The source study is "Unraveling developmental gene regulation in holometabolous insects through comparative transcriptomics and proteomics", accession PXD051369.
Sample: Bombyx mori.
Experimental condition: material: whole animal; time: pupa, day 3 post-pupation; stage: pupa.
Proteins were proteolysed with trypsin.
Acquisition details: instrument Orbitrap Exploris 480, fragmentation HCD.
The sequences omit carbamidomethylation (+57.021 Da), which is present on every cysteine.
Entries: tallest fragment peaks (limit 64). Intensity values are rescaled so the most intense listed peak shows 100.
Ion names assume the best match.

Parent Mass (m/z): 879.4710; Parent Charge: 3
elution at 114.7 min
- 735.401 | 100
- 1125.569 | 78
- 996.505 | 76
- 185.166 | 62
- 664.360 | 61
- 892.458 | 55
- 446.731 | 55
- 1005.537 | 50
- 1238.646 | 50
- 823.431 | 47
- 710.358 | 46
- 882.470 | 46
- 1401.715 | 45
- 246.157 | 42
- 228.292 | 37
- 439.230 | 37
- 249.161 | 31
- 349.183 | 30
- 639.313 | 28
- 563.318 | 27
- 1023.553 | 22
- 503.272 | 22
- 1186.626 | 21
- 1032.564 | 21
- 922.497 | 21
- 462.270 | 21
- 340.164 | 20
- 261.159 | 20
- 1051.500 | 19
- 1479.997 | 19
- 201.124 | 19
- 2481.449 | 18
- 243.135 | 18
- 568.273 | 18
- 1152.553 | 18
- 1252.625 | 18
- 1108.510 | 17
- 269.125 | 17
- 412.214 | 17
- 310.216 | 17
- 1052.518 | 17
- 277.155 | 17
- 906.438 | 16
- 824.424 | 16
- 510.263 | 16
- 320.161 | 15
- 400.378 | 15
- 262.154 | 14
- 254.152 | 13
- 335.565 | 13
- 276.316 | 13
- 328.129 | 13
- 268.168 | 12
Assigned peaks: {"a2": 185.166, "internal LS": 201.124, "internal LE": 243.135, "internal IY-CO": 249.161, "internal VPG": 254.152, "y2": 262.154, "internal PGGG": 269.125, "internal IY": 277.155, "b3": 310.216, "internal FAT": 320.161, "internal PGGGA": 340.164, "y3": 349.183, "internal PGGGAV": 439.230, "y4": 462.270, "y5": 563.318, "y6": 664.360, "y7": 735.401, "y8": 882.470, "b11": 922.497, "y9": 996.505, "y10-NH3": 1108.510, "y10": 1125.569, "y11": 1238.646, "y12": 1401.715}
ID: LVPGGGAVEAALSIYLENFATTLSSR
Confidence: almost certain
Theoretical neutral mass: 2635.3857 Da | Precursor mass error: +2.1 ppm | Matched intensity: 54% | Cleavages seen: 13 of 25 | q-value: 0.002 | From protein: T-complex protein 1 subunit alpha (101742382, A0A8R2AFN9) | Location: 411-436 | Taxon: Bombyx mori | Stretches of unproven order: L1-P3, G4-A11, L12-I14, S25-R26